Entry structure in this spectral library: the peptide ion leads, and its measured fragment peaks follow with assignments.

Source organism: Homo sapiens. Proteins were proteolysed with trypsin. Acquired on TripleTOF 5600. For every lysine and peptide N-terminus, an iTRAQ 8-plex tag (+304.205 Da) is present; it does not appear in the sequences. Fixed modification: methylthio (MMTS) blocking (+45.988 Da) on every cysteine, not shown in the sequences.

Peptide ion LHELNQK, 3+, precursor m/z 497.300
102.057	5	?
110.072	79	imm(H)
139.088	4	?
141.096	14	?
143.102	17	?
145.107	15	?
147.109	13	?
149.117	5	?
153.108	4	?
158.086	4	?
160.089	4	?
161.110	6	?
162.094	4	?
163.110	6	?
201.184	25	?
203.185	12	?
205.191	9	?
215.139	5	?
219.195	13	?
221.196	5	?
264.185	6	?
267.115	5	?
304.227	9	?
305.212	19	intact tag
328.706	4	?
362.232	4	?
390.302	14	a1
417.294	7	?
418.296	100	b1
451.315	24	y1
456.273	4	b5++
527.361	5	a2
555.355	15	b2
555.357	23	?
562.349	7	y2-NH3
684.391	7	?
684.399	23	b3
693.413	13	y3
797.476	5	b4
1489.889	12	p
Match confidence: 99%

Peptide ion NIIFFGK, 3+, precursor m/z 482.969
103.056	4	?
141.098	5	?
143.103	12	?
145.106	14	?
147.109	7	?
158.093	6	?
175.119	7	?
177.101	4	?
201.184	28	?
203.186	9	?
205.193	5	?
219.196	11	?
221.197	6	?
245.079	4	?
263.102	4	?
267.150	8	?
305.211	8	?
305.213	4	intact tag
379.213	4	?
388.248	9	?
391.257	4	a1
404.280	5	?
406.257	5	?
418.249	5	?
419.256	100	b1
451.321	16	y1
466.239	13	?
504.342	21	a2
508.340	38	y2
531.333	5	?
532.338	85	b2
537.280	33	?
645.423	24	b3
650.355	6	?
655.408	13	y3
668.366	9	?
792.497	5	b4
797.386	10	?
798.416	4	?
802.473	10	y4
Match confidence: 99%